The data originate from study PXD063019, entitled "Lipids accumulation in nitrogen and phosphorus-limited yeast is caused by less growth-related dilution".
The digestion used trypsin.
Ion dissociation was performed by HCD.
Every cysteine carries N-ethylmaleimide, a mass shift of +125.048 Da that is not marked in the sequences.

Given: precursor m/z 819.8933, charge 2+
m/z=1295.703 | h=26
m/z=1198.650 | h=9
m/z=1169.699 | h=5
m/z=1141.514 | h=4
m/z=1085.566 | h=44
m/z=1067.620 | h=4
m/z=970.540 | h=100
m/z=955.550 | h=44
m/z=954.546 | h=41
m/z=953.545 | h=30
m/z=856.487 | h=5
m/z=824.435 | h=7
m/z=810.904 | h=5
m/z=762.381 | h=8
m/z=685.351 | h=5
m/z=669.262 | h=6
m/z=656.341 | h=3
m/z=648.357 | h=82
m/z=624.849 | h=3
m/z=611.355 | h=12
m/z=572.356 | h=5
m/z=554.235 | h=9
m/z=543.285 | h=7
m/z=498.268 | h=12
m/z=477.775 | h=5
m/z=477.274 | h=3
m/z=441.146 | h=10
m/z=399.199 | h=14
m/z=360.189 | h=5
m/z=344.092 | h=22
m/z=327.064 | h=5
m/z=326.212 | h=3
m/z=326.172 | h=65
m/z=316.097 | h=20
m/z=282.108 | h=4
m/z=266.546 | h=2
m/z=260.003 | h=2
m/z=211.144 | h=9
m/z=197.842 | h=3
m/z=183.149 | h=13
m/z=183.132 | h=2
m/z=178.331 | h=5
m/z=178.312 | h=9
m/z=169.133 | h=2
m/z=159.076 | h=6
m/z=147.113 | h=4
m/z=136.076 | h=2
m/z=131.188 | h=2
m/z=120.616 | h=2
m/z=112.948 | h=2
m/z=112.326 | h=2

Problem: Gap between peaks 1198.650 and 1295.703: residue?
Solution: The gap comes to 97.053. The residue that fits is proline (P), residue mass 97.053.

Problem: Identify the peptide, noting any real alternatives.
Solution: DCPLDPYVIVHDK
How sure: 99%
Could also be: none in contention

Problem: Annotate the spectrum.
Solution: y1+ 147.113, y3+ 399.199, y4+ 498.268, y5+ 611.355, y8+ 970.540, y9+ 1085.566, y9++ 543.285, y10+ 1198.650, y11+ 1295.703, y11++ 648.357, y12++ 762.381, b2+ 344.092, b3+ 441.146, b4+ 554.235, b5+ 669.262, b9+ 1141.514, a2+ 316.097, internal PL-CO 183.149, internal PL 211.144, internal PLD 326.172, Imm-Y 136.076